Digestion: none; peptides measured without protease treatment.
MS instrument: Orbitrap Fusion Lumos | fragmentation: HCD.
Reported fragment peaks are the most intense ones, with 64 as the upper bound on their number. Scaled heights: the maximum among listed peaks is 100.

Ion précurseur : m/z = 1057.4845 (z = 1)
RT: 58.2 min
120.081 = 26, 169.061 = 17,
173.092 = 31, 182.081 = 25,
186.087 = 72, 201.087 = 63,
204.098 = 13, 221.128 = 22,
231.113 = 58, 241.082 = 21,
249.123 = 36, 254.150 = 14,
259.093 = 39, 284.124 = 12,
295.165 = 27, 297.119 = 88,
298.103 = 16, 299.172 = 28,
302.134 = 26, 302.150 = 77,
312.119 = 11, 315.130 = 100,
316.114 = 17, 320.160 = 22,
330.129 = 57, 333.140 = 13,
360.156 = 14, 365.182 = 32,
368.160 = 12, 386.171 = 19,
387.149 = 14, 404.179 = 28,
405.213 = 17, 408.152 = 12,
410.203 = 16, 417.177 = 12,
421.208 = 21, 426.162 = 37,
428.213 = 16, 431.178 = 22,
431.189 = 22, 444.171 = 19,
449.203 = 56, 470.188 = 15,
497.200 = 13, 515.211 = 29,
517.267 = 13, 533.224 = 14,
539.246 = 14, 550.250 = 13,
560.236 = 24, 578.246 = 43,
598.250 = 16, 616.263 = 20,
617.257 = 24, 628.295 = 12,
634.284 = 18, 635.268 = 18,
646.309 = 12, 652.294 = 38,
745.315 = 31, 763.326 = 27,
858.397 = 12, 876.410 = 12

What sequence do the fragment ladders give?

Given a precursor m/z of 1057.4845 and a charge of 1+, the neutral mass equals 1056.477 Da.

From a start of one proton (1.007), the b ions read from the N-terminal end:
b2 249.123: +248.116 = possibly F + T
b3 320.160: +71.037 = A
b4 449.203: +129.043 = E
b5 578.246: +129.043 = E
b6 635.268: +57.022 = G
b7 763.326: +128.058 = Q
b8 876.410: +113.084 = L/I
The gap from the last b ion to the whole peptide (MH+, less water) is 163.06, which corresponds to Y

Partial sequence: <gap 248.116>AEEGQLY. L is written for L/I.

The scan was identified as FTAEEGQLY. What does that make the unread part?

248.116: FT, 248.116 by calculation
Total: 1056.476 Da calculated, 1056.477 Da from the precursor.

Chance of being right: 0.99
Peak identities:
Imm-F: 120.081
y1: 182.081
a2: 221.128
b2: 249.123
TAE-H2O internal: 284.124
y2: 295.165
EGQ-H2O internal: 297.119
EEG-H2O internal: 298.103
GQL internal: 299.172
TAE internal: 302.134
AEE-H2O internal: 312.119
EGQ internal: 315.130
EEG internal: 316.114
b3: 320.160
AEE internal: 330.129
AEEG internal: 387.149
y3-H2O: 405.213
a4: 421.208
EGQL internal: 428.213
TAEE internal: 431.178
b4-H2O: 431.189
EEGQ internal: 444.171
b4: 449.203
a5: 550.250
b5-H2O: 560.236
b5: 578.246
b6-H2O: 617.257
b6: 635.268
b7-H2O: 745.315
b7: 763.326
b8-H2O: 858.397
b8: 876.410